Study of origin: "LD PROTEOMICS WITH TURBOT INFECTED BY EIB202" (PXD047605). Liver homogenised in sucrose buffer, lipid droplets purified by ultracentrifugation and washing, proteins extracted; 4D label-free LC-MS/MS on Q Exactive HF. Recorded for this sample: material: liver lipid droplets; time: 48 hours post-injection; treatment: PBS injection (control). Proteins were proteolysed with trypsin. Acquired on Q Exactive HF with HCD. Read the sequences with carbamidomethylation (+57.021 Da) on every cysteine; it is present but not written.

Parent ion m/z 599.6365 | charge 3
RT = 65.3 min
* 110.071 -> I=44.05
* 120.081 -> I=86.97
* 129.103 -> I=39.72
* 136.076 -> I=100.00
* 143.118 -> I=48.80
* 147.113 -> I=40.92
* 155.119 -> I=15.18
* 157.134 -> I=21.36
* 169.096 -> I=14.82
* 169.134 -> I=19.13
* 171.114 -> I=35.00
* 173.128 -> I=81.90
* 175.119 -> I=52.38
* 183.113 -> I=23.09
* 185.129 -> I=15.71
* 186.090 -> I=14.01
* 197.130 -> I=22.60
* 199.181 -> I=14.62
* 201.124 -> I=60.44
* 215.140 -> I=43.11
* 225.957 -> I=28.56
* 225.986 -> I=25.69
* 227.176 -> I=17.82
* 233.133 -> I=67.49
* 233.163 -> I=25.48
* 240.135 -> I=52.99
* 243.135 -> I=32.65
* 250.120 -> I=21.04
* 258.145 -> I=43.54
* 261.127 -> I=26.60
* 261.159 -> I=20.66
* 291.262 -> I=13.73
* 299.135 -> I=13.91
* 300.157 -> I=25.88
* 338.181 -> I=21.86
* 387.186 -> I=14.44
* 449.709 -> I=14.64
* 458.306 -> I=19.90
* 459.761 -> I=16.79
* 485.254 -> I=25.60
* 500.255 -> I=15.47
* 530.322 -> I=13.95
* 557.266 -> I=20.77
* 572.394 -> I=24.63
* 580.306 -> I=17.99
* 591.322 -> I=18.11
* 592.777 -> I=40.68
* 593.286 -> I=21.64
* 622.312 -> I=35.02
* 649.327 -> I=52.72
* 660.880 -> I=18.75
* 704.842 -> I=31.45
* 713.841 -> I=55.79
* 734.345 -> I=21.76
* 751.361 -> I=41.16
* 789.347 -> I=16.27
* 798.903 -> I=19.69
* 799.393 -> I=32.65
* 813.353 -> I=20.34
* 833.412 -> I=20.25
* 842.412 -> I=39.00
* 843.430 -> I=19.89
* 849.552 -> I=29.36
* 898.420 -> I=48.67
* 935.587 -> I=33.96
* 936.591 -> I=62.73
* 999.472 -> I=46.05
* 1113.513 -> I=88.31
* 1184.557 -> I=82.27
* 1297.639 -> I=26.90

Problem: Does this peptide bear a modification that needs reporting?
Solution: Modifications to report: none.

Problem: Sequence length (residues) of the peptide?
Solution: Its length is 15 residues.

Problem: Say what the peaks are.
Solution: y1 +R = 175.119, y2 +Y = 338.181, y3 +F = 485.254, y4 +H = 622.312, y5 +E = 751.361, y6 +F = 898.420, y6++ = 449.709, y7 +T = 999.472, y8 +N = 1113.513, y8++ = 557.266, y9 +A = 1184.557, y9++ = 592.777, y10 +L = 1297.639, y10++ = 649.327, y11++ +E = 713.841, y13++ +GL = 798.903, y14++ +S = 842.412, b2 +LS = 201.124, b3 +G = 258.145, y11-H2O++ = 704.842, y14-H2O++ = 833.412, b2-H2O = 183.113, b3-H2O = 240.135, a2 = 173.128, GL-CO internal = 143.118, LA-CO internal = 157.134, GL internal = 171.114, LA internal = 185.129, AN internal = 186.090, LE-CO internal = 215.140, LE internal = 243.135, GLE internal = 300.157, SGLE internal = 387.186, imm H = 110.071, imm F = 120.081, imm Y = 136.076

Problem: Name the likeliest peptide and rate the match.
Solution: LSGLELANTFEHFYR (confidence 0.99)

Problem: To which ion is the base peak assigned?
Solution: The annotation at m/z 136.076 is imm Y, which stands for the immonium ion of tyrosine.

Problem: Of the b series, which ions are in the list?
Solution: b2 and b3.

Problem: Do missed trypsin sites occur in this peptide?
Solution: No missed sites.